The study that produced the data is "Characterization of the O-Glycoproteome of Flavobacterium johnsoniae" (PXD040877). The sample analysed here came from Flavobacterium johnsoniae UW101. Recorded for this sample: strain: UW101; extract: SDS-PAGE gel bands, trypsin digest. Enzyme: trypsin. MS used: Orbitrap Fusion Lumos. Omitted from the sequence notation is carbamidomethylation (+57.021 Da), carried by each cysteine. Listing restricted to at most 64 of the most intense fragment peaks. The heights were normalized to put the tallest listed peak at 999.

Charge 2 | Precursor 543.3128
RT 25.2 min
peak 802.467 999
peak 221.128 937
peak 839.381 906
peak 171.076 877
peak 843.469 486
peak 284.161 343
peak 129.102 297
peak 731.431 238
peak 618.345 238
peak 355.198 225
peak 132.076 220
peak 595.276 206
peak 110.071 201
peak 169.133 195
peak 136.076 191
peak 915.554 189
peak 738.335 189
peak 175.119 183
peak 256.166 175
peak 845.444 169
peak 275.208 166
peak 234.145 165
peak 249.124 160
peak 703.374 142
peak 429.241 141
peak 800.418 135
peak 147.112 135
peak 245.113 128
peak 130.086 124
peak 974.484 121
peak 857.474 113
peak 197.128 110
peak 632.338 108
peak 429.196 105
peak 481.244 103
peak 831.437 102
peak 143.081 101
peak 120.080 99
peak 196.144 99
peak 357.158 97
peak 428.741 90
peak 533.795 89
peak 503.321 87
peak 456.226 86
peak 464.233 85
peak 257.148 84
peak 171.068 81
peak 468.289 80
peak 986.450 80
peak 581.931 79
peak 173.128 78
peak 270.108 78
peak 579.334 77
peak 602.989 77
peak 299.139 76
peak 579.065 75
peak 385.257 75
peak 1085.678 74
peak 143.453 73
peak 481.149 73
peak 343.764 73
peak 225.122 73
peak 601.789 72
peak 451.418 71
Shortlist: {"[Delta:H(2)C(2)]-SGIAIDEVKK": 0.80}
Observed mass: 1084.611 Da
Peak identities:
peak 802.467 999 <y7>
peak 221.128 937 <?>
peak 839.381 906 <?>
peak 171.076 877 <b2>
peak 843.469 486 <?>
peak 284.161 343 <b3>
peak 129.102 297 <y1-H2O>
peak 731.431 238 <y6>
peak 618.345 238 <y5>
peak 355.198 225 <b4>
peak 132.076 220 <?>
peak 595.276 206 <?>
peak 110.071 201 <?>
peak 169.133 195 <?>
peak 136.076 191 <?>
peak 915.554 189 <y8>
peak 738.335 189 <?>
peak 175.119 183 <?>
peak 256.166 175 <a3>
peak 845.444 169 <?>
peak 275.208 166 <y2>
peak 234.145 165 <?>
peak 249.124 160 <?>
peak 703.374 142 <?>
peak 429.241 141 <?>
peak 800.418 135 <?>
peak 147.112 135 <y1>
peak 245.113 128 <?>
peak 130.086 124 <y1-NH3>
peak 974.484 121 <?>
peak 857.474 113 <?>
peak 197.128 110 <?>
peak 632.338 108 <?>
peak 429.196 105 <AIDE internal>
peak 481.244 103 <?>
peak 831.437 102 <?>
peak 143.081 101 <a2>
peak 120.080 99 <?>
peak 196.144 99 <?>
peak 357.158 97 <?>
peak 428.741 90 <?>
peak 533.795 89 <?>
peak 503.321 87 <y4>
peak 456.226 86 <?>
peak 464.233 85 <?>
peak 257.148 84 <?>
peak 171.068 81 <?>
peak 468.289 80 <?>
peak 986.450 80 <?>
peak 581.931 79 <?>
peak 173.128 78 <?>
peak 270.108 78 <?>
peak 579.334 77 <?>
peak 602.989 77 <?>
peak 299.139 76 <?>
peak 579.065 75 <?>
peak 385.257 75 <?>
peak 1085.678 74 <?>
peak 143.453 73 <?>
peak 481.149 73 <?>
peak 343.764 73 <?>
peak 225.122 73 <?>
peak 601.789 72 <?>
peak 451.418 71 <?>